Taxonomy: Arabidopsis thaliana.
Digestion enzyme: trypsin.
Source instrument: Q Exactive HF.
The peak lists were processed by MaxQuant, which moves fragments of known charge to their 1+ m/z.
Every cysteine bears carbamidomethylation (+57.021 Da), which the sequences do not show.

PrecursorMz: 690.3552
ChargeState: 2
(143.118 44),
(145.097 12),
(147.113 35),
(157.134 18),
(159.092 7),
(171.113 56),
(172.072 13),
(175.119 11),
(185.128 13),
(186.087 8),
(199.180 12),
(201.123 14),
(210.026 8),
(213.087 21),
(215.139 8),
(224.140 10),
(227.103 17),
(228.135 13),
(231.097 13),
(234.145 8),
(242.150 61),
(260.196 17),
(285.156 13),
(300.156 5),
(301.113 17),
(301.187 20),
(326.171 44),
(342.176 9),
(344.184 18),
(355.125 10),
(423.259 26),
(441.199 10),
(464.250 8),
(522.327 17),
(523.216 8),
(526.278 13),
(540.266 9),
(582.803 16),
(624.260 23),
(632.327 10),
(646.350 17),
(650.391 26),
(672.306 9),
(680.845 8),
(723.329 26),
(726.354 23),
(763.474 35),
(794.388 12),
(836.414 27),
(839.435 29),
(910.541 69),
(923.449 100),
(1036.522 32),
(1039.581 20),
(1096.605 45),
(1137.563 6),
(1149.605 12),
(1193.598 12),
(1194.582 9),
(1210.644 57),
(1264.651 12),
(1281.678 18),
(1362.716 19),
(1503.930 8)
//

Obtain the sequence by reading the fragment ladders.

The precursor has m/z 690.3552 and charge 2+, which gives a neutral mass of 1378.696 Da.

Reading from the C-terminal end, the y series starts at water plus a proton (19.018):
y1 147.113: +128.095 = K
y2 234.145: +87.032 = S
y4 523.216: +289.071 = possibly C(+57.02) + E
y5 624.260: +101.044 = T
y6 723.329: +99.069 = V
y7 836.414: +113.085 = L/I
y8 923.449: +87.035 = S
y9 1036.522: +113.073 = L/I
y10 1149.605: +113.083 = L/I
Delta (MH+ - last y): 230.10 = possibly E + T, or M + V

We read the b series from the N-terminus, starting from a proton (1.007):
b2 231.097: +230.090 = possibly E + T, or M + V
b3 344.184: +113.087 = L/I

Together the steps give [230.090]LLSLVT[289.071]SK, with each open stretch written as its mass. L stands for leucine or isoleucine, which have the same mass.

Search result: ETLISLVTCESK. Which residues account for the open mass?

- ET: calculated 230.090, observed 230.090
- C[+57.0215]E: calculated 289.073, observed 289.071
Calculated mass 1378.701 Da; observed 1378.696 Da.

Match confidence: 99%
What each peak is:
147.11 → y1
213.09 → b2-H2O
231.10 → b2
234.15 → y2
326.17 → b3-H2O
344.18 → b3
523.22 → y4
526.28 → b5-H2O
624.26 → y5
723.33 → y6
836.41 → y7
923.45 → y8
1036.52 → y9
1149.61 → y10